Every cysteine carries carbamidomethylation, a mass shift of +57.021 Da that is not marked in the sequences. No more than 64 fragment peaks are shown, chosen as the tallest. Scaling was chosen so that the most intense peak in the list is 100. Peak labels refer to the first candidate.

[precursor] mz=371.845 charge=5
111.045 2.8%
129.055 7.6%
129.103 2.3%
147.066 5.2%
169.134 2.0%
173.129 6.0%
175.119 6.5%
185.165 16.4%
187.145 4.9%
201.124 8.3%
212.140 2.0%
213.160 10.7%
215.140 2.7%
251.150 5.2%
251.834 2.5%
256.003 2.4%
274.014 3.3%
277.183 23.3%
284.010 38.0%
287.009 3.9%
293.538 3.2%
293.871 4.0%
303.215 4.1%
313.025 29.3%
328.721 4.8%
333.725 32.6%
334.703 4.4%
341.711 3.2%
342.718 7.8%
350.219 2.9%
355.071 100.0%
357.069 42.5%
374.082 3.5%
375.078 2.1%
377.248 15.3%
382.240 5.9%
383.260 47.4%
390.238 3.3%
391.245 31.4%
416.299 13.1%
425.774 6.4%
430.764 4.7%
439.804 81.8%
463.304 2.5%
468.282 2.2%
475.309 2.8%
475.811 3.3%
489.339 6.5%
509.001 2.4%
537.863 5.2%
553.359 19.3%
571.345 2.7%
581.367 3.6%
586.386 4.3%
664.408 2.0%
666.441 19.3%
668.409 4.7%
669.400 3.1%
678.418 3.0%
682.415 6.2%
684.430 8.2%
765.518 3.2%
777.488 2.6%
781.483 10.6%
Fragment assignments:
175.12,y1
303.22,y2
416.30,y3
553.36,y4
277.18,y4++
666.44,y5
333.73,y5++
765.52,y6
383.26,y6++
439.80,y7++
293.54,y7+++
489.34,y8++
537.86,y9++
586.39,y10++
201.12,b2
571.35,b5
684.43,b6
342.72,b6++
781.48,b7
391.25,b7++
382.24,b7-H2O++
430.76,b8-H2O++
173.13,a2
185.17,VL-CO internal
187.15,TL-CO internal
213.16,VL internal
215.14,TL internal
251.15,LH internal
350.22,VLH internal
463.30,LVLH internal
468.28,EKLP internal
Candidate sequences: {"VTLEKLPPVLVLHLKR": "secure, 99%"}
Molecular formula: C88H155N23O20; Monoisotopic mass: 1854.1819 Da; Intensity explained: 55%; Cleavages seen: 12 of 15; Organism: Homo sapiens; Precursor neutral mass: 1854.189 Da

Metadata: Source organism: Homo sapiens. Proteins were proteolysed with trypsin. These are HCD spectra.